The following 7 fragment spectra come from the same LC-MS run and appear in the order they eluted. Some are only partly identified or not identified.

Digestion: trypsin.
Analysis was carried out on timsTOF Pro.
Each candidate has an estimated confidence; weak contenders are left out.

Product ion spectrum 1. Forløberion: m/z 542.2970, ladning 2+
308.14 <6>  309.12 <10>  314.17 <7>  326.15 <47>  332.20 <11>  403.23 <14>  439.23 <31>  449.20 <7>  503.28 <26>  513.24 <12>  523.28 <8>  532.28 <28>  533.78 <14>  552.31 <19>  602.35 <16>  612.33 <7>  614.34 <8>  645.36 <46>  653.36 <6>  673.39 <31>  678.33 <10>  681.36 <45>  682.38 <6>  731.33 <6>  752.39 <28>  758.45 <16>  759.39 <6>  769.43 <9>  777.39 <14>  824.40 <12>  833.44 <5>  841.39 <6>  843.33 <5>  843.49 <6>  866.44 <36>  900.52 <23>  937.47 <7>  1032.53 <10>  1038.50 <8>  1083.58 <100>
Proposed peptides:
#1 QS[Dehydrated]QILEANAK 0.85
Assigned peaks: 308.14 = b3-H2O, 309.12 = b3-NH3, 326.15 = b3, 332.20 = y3, 403.23 = y4, 439.23 = b4, 532.28 = y5, 533.78 = precursor-NH3++, 552.31 = b5, 645.36 = y6, 653.36 = a6, 681.36 = b6, 752.39 = b7, 758.45 = y7, 866.44 = b8, 937.47 = b9, 1083.58 = precursor

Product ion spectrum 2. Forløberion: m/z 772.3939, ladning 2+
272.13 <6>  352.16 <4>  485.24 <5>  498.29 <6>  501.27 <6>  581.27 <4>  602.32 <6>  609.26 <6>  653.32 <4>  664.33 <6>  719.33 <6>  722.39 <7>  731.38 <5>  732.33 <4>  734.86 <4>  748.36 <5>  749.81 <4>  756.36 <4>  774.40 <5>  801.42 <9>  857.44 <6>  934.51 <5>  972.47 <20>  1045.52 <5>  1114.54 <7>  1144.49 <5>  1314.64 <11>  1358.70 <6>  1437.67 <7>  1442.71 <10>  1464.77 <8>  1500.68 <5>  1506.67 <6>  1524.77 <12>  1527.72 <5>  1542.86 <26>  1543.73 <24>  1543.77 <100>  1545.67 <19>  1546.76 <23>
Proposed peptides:
#1 VDHAGELGANQIYR picked at isotope +1 0.45
Assigned peaks: 352.16 = b3, 581.27 = a6, 609.26 = b6, 934.51 = y8

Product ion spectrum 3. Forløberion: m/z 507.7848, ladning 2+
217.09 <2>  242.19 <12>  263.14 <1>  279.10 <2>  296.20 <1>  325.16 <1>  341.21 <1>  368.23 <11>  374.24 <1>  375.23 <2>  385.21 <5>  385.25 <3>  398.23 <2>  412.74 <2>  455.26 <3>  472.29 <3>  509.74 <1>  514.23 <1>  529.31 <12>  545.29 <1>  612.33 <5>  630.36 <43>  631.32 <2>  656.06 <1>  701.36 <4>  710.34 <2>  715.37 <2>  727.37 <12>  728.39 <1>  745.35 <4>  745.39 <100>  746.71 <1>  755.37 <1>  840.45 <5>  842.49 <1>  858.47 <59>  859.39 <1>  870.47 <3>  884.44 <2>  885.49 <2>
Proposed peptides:
#1 [Carbamidomethyl]-VLDTGSPIR 0.90
Assigned peaks: 242.19 = a2, 368.23 = y3-NH3, 385.21 = b3, 385.25 = y3, 455.26 = y4-NH3, 472.29 = y4, 529.31 = y5, 630.36 = y6, 727.37 = b7, 745.39 = y7, 840.45 = b8, 858.47 = y8

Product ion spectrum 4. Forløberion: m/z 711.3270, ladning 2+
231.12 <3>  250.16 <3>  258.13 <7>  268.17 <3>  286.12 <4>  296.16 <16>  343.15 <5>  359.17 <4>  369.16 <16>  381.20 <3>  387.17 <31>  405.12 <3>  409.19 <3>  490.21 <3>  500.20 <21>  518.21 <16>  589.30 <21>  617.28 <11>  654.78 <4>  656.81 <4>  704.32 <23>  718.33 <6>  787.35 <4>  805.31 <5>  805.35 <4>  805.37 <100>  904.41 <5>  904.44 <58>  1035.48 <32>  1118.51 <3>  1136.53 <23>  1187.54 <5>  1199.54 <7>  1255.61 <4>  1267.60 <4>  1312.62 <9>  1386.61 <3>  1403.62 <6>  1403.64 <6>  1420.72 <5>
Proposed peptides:
#1 LC[Carbamidomethyl]T[Dehydrated]M[Oxidation]VTEGEVER 0.15
#2 LC[Carbamidomethyl]TM[Oxidation]VT[Dehydrated]EGEVER 0.15
Assigned peaks, assuming the first: 589.30 = y5, 654.78 = y11++, 704.32 = b6, 718.33 = y6

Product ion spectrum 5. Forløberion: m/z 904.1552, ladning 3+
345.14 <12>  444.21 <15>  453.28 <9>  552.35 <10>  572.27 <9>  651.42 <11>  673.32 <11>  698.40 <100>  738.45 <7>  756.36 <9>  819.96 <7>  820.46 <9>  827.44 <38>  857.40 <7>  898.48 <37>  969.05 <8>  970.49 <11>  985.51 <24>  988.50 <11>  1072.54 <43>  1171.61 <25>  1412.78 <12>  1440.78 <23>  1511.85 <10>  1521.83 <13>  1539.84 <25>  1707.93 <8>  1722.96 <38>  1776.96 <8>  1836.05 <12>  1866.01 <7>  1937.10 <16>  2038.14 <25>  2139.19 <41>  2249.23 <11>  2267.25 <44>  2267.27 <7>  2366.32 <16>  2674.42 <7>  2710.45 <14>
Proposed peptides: unassigned

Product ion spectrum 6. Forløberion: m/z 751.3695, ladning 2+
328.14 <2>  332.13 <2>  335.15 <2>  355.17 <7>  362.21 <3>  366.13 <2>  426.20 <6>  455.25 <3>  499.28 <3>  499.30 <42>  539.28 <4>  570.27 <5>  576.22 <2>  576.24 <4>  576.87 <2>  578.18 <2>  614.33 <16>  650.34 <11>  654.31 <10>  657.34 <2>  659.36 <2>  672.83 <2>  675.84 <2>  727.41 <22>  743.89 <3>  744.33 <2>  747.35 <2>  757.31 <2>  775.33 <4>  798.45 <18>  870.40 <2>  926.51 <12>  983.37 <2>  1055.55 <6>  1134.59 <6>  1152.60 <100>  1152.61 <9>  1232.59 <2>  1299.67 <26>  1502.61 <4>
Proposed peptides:
#1 DSFPEQALDPINR 0.99
Assigned peaks: 332.13 = b3-H2O, 426.20 = PEQA internal, 455.25 = y8-NH3++, 499.30 = y4, 539.28 = PEQAL internal, 614.33 = y5, 650.34 = y11++, 654.31 = PEQALD internal, 727.41 = y6, 757.31 = b7-H2O, 775.33 = b7, 798.45 = y7, 870.40 = b8-H2O, 926.51 = y8, 1055.55 = y9, 1134.59 = y10-H2O, 1152.60 = y10, 1299.67 = y11

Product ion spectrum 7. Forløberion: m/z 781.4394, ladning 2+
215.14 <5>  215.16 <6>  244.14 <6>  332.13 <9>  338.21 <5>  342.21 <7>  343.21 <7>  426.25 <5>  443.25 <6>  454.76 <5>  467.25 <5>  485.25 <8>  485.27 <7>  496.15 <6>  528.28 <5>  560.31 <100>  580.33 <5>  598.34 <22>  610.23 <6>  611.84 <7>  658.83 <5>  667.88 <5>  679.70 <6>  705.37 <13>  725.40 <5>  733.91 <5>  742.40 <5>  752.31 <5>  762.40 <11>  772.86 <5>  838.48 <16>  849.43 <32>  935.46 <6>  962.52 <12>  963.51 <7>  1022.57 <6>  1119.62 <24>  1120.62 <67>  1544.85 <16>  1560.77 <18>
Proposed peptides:
#1 ELIEIISGASALESK picked at isotope +2 0.90
Assigned peaks: 338.21 = b3-H2O, 467.25 = b4-H2O, 485.27 = b4, 580.33 = b5-H2O, 598.34 = b5, 705.37 = y7, 762.40 = y8, 849.43 = y9, 962.52 = y10